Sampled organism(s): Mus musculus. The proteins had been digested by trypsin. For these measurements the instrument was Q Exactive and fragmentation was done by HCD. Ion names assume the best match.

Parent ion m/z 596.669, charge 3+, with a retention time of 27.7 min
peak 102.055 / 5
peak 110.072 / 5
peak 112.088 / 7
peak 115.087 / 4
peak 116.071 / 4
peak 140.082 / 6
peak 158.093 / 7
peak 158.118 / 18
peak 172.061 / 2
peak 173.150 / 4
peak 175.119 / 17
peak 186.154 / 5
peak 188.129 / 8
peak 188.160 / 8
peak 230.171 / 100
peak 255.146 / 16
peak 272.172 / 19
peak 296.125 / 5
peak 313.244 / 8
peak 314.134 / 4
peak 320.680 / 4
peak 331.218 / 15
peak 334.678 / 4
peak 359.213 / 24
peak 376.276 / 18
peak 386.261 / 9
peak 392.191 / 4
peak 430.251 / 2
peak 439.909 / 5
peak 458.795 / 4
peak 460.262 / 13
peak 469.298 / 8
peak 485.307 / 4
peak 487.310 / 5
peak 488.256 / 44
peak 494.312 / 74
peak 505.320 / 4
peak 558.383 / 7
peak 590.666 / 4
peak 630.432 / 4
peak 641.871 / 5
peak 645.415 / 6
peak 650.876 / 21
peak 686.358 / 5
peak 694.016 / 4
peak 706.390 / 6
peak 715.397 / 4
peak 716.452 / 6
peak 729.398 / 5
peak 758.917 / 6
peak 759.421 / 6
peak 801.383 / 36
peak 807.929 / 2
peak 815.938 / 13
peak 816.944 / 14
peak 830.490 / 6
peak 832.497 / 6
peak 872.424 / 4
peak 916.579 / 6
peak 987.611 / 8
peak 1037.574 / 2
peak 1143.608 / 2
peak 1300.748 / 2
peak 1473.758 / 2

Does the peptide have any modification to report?
Yes. To report: a TMT 6/10/11-plex tag on the N-terminus and a TMT 6/10/11-plex tag on K10.

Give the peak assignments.
175.119: y1; 272.172: y2; 916.579: y6; 458.795: y6++; 987.611: y7; 494.312: y7++; 1300.748: y10; 650.876: y10++; 715.397: y11++; 359.213: b1; 488.256: b2; 686.358: b4; 801.383: b5; 872.424: b6; 758.917: b10++; 158.093: y1-NH3; 255.146: y2-NH3; 485.307: y7-H2O++; 641.871: y10-H2O++; 706.390: y11-H2O++; 331.218: a1; 460.262: a2; 590.666: p-H2O+++; 296.125: internal PTD-H2O; 314.134: internal PTD; 558.383: internal SLK(tmt); 645.415: internal SSLK(tmt); 102.055: imm E; 112.088: imm R-NH3; 230.171: whole tag; 759.421: b10++ 13C

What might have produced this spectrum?
  (tmt)-EEPTDASSLK(tmt)PR - 0.99

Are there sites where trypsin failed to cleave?
Zero missed sites.

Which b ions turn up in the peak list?
b1, b2, b4, b5, b6 and b10.